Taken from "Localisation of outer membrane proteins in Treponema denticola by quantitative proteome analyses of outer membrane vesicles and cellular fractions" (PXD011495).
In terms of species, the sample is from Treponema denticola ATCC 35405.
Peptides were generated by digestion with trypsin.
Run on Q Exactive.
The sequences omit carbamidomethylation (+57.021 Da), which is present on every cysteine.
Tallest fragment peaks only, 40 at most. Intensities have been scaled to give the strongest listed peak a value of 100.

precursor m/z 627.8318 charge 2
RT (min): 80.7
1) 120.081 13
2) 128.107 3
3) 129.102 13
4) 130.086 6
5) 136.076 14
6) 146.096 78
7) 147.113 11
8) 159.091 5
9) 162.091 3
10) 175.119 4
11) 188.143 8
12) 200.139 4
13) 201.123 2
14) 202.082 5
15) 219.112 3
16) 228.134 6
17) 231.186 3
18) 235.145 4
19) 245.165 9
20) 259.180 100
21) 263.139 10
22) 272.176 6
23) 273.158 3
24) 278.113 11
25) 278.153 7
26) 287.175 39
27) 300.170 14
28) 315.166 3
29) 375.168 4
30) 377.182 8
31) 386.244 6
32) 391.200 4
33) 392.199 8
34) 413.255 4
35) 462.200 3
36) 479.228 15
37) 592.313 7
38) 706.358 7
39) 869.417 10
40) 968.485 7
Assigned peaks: 120.081 F immonium | 129.102 y1-H2O+ | 130.086 y1-NH3+ | 136.076 Y immonium | 147.113 y1+ | 200.139 internal NL-CO | 201.123 internal LS | 202.082 internal SN | 228.134 internal NL | 235.145 internal VY-CO | 259.180 a2+ | 263.139 internal VY | 278.113 internal YN | 278.153 y2+ | 287.175 b2+ | 315.166 internal NLS | 375.168 y3-NH3+ | 377.182 internal VYN | 386.244 b3+ | 391.200 internal YNL | 392.199 y3+ | 462.200 y4-NH3+ | 479.228 y4+ | 592.313 y5+ | 706.358 y6+ | 869.417 y7+ | 968.485 y8+
Leading candidate: [Delta:H(2)C(2)]-LFVYNLSNMK
Match confidence: 0.85
Alternative assignments: none in contention
Share of listed intensity explained: 70%; Bond coverage: 8 of 9; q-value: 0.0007; Protein match: Peptidase S9 prolyl oligopeptidase catalytic domain-containing protein (TDE_0100, Q73RI8); Protein positions: 176-185; Neutral mass: 1253.649 Da